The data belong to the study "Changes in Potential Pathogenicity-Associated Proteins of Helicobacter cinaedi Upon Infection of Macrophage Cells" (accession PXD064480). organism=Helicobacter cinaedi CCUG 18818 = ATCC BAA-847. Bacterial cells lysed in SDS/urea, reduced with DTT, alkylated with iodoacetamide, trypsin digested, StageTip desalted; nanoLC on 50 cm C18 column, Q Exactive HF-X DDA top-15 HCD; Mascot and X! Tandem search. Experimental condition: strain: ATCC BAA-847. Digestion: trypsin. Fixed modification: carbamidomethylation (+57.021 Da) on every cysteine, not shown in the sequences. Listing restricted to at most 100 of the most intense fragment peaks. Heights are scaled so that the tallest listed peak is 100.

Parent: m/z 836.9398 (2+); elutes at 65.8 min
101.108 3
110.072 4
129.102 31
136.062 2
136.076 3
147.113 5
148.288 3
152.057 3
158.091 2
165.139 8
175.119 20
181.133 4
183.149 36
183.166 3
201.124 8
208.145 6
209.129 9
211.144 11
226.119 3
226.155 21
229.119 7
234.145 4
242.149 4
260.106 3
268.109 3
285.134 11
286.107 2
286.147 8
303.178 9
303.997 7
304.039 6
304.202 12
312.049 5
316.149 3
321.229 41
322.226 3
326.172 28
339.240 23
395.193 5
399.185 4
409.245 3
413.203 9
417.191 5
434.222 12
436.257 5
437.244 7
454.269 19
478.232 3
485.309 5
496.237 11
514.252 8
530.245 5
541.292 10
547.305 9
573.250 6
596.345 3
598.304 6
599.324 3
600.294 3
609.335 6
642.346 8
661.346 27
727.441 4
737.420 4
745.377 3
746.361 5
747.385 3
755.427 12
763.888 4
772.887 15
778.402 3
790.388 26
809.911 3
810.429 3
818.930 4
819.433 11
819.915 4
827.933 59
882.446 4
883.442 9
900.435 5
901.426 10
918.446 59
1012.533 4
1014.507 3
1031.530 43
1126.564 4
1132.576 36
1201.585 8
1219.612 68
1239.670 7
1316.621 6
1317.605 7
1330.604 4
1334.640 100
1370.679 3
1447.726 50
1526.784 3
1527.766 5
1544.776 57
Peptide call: KPIDSTIQENIMQR
P(correct): 99%
Other possibilities: n/a
Precursor error: +2.2 ppm | Share of listed intensity explained: 78% | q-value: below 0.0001
Labelled peaks:
* 101.108 = a1
* 158.091 = y1-NH3
* 175.119 = y1
* 183.149 = internal PI-CO
* 201.124 = internal ID-CO
* 208.145 = b2-H2O
* 209.129 = b2-NH3
* 211.144 = internal PI
* 226.155 = b2
* 229.119 = internal ID
* 242.149 = internal IQ
* 260.106 = internal MQ
* 286.147 = y2-NH3
* 303.178 = y2
* 316.149 = internal IDS
* 321.229 = b3-H2O
* 326.172 = internal PID
* 339.240 = b3
* 413.203 = internal PIDS
* 417.191 = y3-NH3
* 434.222 = y3
* 436.257 = b4-H2O
* 437.244 = b4-NH3
* 454.269 = b4
* 514.252 = internal PIDST
* 541.292 = b5
* 547.305 = y4
* 642.346 = b6
* 661.346 = y5
* 737.420 = b7-H2O
* 755.427 = b7
* 763.888 = y13-H2O^2
* 772.887 = y13^2
* 790.388 = y6
* 827.933 = parent-H2O^2
* 900.435 = y7-H2O
* 901.426 = y7-NH3
* 918.446 = y7
* 1012.533 = b9
* 1014.507 = y8-NH3
* 1031.530 = y8
* 1126.564 = b10
* 1132.576 = y9
* 1219.612 = y10
* 1239.670 = b11
* 1316.621 = y11-H2O
* 1317.605 = y11-NH3
* 1334.640 = y11
* 1447.726 = y12
* 1527.766 = y13-NH3
* 1544.776 = y13